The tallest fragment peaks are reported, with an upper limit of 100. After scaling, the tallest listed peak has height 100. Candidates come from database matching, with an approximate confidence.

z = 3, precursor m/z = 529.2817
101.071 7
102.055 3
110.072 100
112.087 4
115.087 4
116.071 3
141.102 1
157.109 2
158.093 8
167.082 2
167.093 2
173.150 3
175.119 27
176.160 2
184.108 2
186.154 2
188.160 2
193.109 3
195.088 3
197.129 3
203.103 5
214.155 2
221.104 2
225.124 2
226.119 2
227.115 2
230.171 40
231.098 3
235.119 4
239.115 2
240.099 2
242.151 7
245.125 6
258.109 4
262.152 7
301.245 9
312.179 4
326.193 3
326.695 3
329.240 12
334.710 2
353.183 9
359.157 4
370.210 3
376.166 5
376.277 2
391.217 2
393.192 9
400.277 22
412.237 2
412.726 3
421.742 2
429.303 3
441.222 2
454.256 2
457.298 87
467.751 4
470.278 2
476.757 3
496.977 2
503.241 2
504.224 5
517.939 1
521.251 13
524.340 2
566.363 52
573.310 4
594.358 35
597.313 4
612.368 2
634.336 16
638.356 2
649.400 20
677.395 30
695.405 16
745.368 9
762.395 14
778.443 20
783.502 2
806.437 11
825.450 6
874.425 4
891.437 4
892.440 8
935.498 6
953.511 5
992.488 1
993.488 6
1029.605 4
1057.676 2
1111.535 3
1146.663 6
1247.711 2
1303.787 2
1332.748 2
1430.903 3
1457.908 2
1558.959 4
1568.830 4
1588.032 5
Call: (tmt)-VAGHTEQLQMSR
Conf.: 0.99
Next best: -
Precursor error: -0.8 ppm; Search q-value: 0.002; Protein's organism: Homo sapiens; Neutral mass: 1584.823 Da; Specificity: one end was not made by the enzyme; Order not shown by the fragments: none
Peak identities: 175.119: y(1) +R | 262.152: y(2) +S | 393.192: y(3) +M | 521.251: y(4) +Q | 634.336: y(5) +L | 762.395: y(6) +Q | 891.437: y(7) +E | 992.488: y(8) +T | 329.240: b(1) +(tmt)-V | 400.277: b(2) +A | 457.298: b(3) +G | 594.358: b(4) +H | 695.405: b(5) +T | 412.726: b(6)²⁺ +E | 476.757: b(7)²⁺ +Q | 157.109: y(1)-H2O | 158.093: y(1)-NH3 | 245.125: y(2)-NH3 | 376.166: y(3)-NH3 | 503.241: y(4)-H2O | 504.224: y(4)-NH3 | 745.368: y(6)-NH3 | 1111.535: y(9)-H2O | 677.395: b(5)-H2O | 806.437: b(6)-H2O | 467.751: b(7)-H2O²⁺ | 301.245: a(1) | 429.303: a(3) | 566.363: a(4) | 167.093: GH-CO internal | 195.088: GH internal | 203.103: TE-CO internal | 214.155: QL-CO internal | 221.104: HT-H2O internal | 231.098: TE internal | 239.115: HT internal | 240.099: EQ-H2O internal | 242.151: QL internal | 258.109: EQ internal | 359.157: TEQ internal | 370.210: QLQ internal | 101.071: Q immonium | 102.055: E immonium | 110.072: H immonium | 112.087: R-NH3 immonium | 230.171: tag ion

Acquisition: organism=Homo sapiens. Sample details: strain: iPSC line with NKX2-1 GFP and SFTPC tdTomato reporters; material: iPSC-derived alveolar epithelial type 2 cells; genotype: doxycycline-inducible KRAS G12D in AAVS1; extract: whole proteome; tmt mix: doxycycline vs vehicle. The protease here was trypsin. Spectra were acquired on Q Exactive HF-X. Processing: isotope clusters collapsed and converted to charge 1; other peaks left as measured.